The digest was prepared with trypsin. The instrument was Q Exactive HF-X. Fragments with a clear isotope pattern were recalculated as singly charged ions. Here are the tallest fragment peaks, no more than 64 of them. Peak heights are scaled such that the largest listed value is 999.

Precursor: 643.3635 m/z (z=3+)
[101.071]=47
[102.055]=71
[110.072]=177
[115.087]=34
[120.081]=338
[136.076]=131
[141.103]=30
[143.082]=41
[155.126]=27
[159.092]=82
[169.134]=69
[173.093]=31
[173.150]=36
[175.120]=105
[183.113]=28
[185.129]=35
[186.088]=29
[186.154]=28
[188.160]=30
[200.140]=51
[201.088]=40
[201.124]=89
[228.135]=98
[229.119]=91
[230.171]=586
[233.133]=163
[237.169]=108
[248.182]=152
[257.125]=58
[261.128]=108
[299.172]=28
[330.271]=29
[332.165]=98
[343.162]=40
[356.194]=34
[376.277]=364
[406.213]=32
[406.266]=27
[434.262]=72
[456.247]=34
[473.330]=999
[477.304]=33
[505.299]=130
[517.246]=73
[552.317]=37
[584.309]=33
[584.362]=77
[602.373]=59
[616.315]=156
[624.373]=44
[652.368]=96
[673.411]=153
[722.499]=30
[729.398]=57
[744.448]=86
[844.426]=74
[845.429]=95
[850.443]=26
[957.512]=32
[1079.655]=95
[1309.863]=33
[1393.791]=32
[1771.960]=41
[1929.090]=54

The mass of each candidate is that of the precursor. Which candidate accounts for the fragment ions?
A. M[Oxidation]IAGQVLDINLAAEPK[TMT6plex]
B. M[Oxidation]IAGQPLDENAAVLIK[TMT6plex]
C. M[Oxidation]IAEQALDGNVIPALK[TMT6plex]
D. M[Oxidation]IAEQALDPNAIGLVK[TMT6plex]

Pick A, M[Oxidation]IAGQVLDINLAAEPK[TMT6plex]. b and y ions matched: 13 for A, 4 for B, 3 for C and 3 for D.

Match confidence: 99%
Ion assignments: 101.07 (immonium Q), 102.06 (immonium E), 115.09 (internal AA-CO), 143.08 (internal AA), 173.09 (internal AE-CO), 185.13 (internal IA), 186.09 (internal GQ), 200.14 (internal QV-CO), 201.09 (internal AE), 201.12 (internal LD-CO), 228.14 (internal QV), 229.12 (internal LD), 230.17 (tag ion), 233.13 (a2), 237.17 (y2²⁺), 257.13 (internal AGQ), 261.13 (b2), 299.17 (internal NLA), 332.17 (b3), 343.16 (internal DIN), 356.19 (internal AGQV), 376.28 (y1), 456.25 (internal QVLD), 473.33 (y2), 517.25 (b5), 552.32 (b6-CH4SO), 584.36 (y3-H2O), 602.37 (y3), 616.32 (b6), 673.41 (y4), 729.40 (b7), 744.45 (y5), 844.43 (b8), 957.51 (b9)